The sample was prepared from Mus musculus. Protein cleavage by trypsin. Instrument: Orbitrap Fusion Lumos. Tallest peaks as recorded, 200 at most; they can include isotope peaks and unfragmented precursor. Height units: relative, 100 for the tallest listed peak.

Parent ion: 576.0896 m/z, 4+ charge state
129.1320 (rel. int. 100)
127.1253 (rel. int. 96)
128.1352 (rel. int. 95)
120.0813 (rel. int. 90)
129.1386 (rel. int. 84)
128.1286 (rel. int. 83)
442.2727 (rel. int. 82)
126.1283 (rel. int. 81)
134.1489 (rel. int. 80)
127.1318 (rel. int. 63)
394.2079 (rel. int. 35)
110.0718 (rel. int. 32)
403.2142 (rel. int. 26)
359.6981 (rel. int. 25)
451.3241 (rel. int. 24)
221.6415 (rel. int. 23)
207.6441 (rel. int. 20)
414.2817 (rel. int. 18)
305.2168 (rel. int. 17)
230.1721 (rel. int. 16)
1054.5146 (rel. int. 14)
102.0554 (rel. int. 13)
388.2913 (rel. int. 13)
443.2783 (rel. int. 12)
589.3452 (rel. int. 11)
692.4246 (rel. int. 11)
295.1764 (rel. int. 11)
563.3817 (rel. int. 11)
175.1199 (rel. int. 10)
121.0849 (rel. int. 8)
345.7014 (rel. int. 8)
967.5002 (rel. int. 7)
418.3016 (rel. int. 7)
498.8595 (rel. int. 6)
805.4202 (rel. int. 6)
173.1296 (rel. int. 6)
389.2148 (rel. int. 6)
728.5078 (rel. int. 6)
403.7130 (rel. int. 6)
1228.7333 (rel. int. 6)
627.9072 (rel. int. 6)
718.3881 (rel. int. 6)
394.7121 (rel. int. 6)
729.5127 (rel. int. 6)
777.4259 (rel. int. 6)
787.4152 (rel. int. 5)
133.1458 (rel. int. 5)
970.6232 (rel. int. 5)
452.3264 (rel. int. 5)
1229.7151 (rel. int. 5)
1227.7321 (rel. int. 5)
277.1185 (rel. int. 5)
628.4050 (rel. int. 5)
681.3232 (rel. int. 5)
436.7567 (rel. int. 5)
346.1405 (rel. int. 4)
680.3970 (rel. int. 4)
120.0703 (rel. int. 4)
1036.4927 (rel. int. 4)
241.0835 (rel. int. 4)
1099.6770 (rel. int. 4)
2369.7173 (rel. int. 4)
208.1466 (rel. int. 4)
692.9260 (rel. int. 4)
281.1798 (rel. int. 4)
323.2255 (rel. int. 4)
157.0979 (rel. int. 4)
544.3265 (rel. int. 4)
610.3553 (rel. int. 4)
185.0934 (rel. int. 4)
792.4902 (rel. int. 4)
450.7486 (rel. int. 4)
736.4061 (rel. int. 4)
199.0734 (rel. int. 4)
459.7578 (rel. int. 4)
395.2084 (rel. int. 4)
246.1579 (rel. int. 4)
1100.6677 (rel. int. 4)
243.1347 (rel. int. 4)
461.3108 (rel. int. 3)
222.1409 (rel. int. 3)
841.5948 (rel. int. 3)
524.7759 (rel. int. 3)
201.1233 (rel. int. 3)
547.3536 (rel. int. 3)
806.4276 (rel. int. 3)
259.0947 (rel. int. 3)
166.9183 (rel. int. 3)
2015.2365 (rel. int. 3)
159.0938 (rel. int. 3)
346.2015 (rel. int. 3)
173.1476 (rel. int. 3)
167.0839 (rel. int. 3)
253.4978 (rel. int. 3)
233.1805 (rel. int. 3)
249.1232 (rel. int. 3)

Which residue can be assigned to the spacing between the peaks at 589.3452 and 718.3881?
They sit 129.0429 apart, and that matches glutamate (E) (residue mass 129.0426).

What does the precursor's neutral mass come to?
2300.329 Da, which is the difference m/z − 1.00728 multiplied by 4.

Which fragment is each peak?
| m/z | ion |
|---|---|
| 451.3241 | y1 +K[+304.2071] |
| 498.8595 | y3^2 +LK[+304.2071] |
| 563.3817 | y4^2 +E |
| 627.9072 | y5^2 +E |
| 692.4246 | y6^2 +E |
| 792.4902 | y8^2 +SL |
| 442.2727 | b1 +[+304.2071]-H |
| 221.6415 | b1^2 |
| 589.3452 | b2 +F |
| 295.1764 | b2^2 |
| 718.3881 | b3 +E |
| 359.6981 | b3^2 |
| 805.4202 | b4 +S |
| 403.2142 | b4^2 |
| 459.7578 | b5^2 +L |
| 787.4152 | b4-H2O |
| 394.2079 | b4-H2O^2 |
| 450.7486 | b5-H2O^2 |
| 414.2817 | a1 |
| 777.4259 | a4 |
| 173.1296 | int SL-CO |
| 201.1233 | int SL |
| 241.0835 | int EE-H2O |
| 243.1347 | int LE |
| 249.1232 | int FE-CO |
| 259.0947 | int EE |
| 277.1185 | int FE |
| 102.0554 | Imm-E |
| 110.0718 | Imm-H |
| 120.0813 | Imm-F |
| 305.2168 | tag ion |
| 126.1283 | reporter |
| 127.1253 | reporter |
| 127.1318 | reporter |
| 128.1286 | reporter |
| 128.1352 | reporter |
| 129.1320 | reporter |
| 129.1386 | reporter |
| 133.1458 | reporter |
| 134.1489 | reporter |
| 121.0849 | Imm-F iso1 |
| 222.1409 | b1^2 iso1 |
| 394.7121 | b4-H2O^2 iso1 |
| 403.7130 | b4^2 iso1 |
| 443.2783 | b1 iso1 |
| 452.3264 | y1 iso1 |
| 628.4050 | y5^2 iso1 |
| 692.9260 | y6^2 iso1 |
| 806.4276 | b4 iso1 |

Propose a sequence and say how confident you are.
[+304.2071]-HFESLEEELK[+304.2071]K[+304.2071]
Confidence: confident

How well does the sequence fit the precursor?
Calculation gives m/z 576.0872, hence an error of +4.1 ppm.

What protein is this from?
Leucine zipper protein 1 (Luzp1, Q8R4U7), residues 305 to 315.